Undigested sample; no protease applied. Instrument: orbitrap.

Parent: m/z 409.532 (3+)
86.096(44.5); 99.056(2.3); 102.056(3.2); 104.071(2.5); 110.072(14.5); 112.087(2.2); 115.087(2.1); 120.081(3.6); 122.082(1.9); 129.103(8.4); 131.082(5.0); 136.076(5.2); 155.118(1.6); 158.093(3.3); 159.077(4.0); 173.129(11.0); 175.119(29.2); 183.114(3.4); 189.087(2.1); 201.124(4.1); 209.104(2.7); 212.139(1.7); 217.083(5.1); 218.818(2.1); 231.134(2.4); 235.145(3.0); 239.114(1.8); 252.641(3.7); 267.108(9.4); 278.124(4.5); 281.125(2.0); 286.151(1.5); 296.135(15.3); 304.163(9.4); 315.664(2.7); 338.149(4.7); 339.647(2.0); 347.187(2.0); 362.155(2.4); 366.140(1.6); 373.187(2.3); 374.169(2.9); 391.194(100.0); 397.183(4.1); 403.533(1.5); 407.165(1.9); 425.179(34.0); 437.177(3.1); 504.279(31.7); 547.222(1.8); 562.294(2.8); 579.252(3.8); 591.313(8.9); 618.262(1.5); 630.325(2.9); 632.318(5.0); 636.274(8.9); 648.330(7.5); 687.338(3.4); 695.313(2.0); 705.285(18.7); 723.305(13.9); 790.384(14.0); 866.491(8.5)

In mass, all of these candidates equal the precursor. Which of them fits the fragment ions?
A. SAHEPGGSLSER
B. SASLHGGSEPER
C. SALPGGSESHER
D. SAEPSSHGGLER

The answer is A, SAHEPGGSLSER. b and y ion matches: 14 for A, 3 for B, 3 for C and 3 for D.

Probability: 0.99
Fragment annotation: 86.096 immonium L/I, 102.056 immonium E, 110.072 immonium H, 112.087 immonium R-NH3, 131.082 a2, 158.093 y1-NH3, 159.077 b2, 173.129 int. SL-CO, 175.119 y1, 183.114 int. SL-H2O, 189.087 int. SE-CO, 201.124 int. SL, 209.104 int. AH, 217.083 int. SE, 239.114 int. HE-CO, 252.641 y4 2+, 267.108 int. HE, 278.124 b3-H2O, 281.125 b6-H2O 2+, 286.151 y2-H2O, 296.135 b3, 304.163 y2, 315.664 y6-H2O 2+, 338.149 int. AHE, 362.155 b8 2+, 373.187 y3-H2O, 374.169 y3-NH3, 391.194 y3, 397.183 a4, 403.533 precursor-H2O 3+, 407.165 b4-H2O, 425.179 b4, 504.279 y4, 579.252 b6, 591.313 y5, 618.262 b7-H2O, 630.325 y6-H2O, 636.274 b7, 648.330 y6, 687.338 y7-H2O, 695.313 a8, 723.305 b8